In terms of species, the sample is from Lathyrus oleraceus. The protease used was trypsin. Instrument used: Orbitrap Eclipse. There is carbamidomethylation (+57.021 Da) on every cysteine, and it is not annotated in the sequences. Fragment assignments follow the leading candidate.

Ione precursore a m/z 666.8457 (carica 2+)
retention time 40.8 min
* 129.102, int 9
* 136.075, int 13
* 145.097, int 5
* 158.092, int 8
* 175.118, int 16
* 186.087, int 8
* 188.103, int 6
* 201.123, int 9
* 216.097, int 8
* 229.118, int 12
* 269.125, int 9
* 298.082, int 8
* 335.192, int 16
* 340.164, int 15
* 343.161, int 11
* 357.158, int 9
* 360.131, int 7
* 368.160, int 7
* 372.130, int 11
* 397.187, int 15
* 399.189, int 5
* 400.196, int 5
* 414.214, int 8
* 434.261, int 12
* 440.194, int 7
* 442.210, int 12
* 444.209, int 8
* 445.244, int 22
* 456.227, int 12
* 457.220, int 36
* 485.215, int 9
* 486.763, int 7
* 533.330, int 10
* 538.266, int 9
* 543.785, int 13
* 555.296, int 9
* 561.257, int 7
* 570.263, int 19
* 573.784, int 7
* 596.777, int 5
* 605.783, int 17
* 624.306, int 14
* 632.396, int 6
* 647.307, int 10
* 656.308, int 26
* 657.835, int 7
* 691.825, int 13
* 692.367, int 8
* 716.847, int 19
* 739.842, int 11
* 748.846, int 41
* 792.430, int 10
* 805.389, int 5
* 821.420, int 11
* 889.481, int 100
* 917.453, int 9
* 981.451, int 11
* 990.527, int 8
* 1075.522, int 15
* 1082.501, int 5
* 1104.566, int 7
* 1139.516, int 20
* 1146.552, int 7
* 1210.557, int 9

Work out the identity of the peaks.
129.102 is y1-18; 201.123 is a2; 229.118 is b2; 335.192 is y3; 343.161 is b3; 357.158 is internal PCV; 434.261 is y4; 444.209 is b4; 445.244 is y8^2+; 456.227 is internal PCVV; 486.763 is y9-18^2+; 533.330 is y5; 543.785 is y10-18^2+; 555.296 is internal PCVVV; 632.396 is y6; 657.835 is prec-18^2+; 792.430 is y7; 889.481 is y8; 990.527 is y9; 1104.566 is y10

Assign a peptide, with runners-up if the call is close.
LDNTPCVVVTSK (near certain, 99%)

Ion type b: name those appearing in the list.
b2, b3 and b4.

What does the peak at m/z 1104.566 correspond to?
m/z 1104.566: y10, the last 10 residues (NTPCVVVTSK), charge 1+.

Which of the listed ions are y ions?
y3, y4, y5, y6, y7, y8, y9 and y10.

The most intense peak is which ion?
That's y8 at m/z 889.481, in other words the last 8 residues (PCVVVTSK), charge 1+.